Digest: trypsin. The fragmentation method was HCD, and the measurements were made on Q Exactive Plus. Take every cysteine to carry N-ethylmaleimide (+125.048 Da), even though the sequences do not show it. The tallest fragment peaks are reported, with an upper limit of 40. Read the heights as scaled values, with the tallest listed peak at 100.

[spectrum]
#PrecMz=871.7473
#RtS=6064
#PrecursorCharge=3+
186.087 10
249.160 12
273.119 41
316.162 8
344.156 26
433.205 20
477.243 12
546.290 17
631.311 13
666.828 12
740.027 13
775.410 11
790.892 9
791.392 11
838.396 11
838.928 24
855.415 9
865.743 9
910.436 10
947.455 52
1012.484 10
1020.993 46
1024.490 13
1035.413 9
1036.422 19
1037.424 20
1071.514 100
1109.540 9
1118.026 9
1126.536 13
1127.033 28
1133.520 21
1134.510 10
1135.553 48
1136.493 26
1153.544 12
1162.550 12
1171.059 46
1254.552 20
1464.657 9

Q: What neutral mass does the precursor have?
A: Result 2612.220 Da; calc: (m/z − 1.00728) × 3.

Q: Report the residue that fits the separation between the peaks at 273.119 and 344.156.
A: For a gap of 71.037, the match is alanine (A), with residue mass 71.037.

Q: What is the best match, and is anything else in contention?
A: SGQAQTFGQQTFAKDQDNALSSQR
Estimated confidence: high, 99%

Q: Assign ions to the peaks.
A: 1071.514 = y19^2; 947.455 = y17^2; 1135.553 = y20^2; 1020.993 = y18^2; 1171.059 = y21^2; 273.119 = b3; 1127.033 = y20-NH3^2; 344.156 = b4; 1133.520 = y10; 631.311 = y11^2; 1126.536 = y20-H2O^2; 666.828 = y12^2; 1162.550 = y21-NH3^2; 477.243 = y4; 791.392 = y14^2 13C; 775.410 = y7; 186.087 = int GQ; 1134.510 = b11; 1012.484 = y18-NH3^2; 910.436 = y16-NH3^2; 865.743 = prec-H2O^3; 790.892 = y14^2; 316.162 = a4

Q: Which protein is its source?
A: Huntingtin homolog (htt, Q9U999), residues 1140 to 1163.

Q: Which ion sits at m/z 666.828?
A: The ion at m/z 666.828 is y12^2, corresponding to the last 12 residues (AKDQDNALSSQR), charge 2+.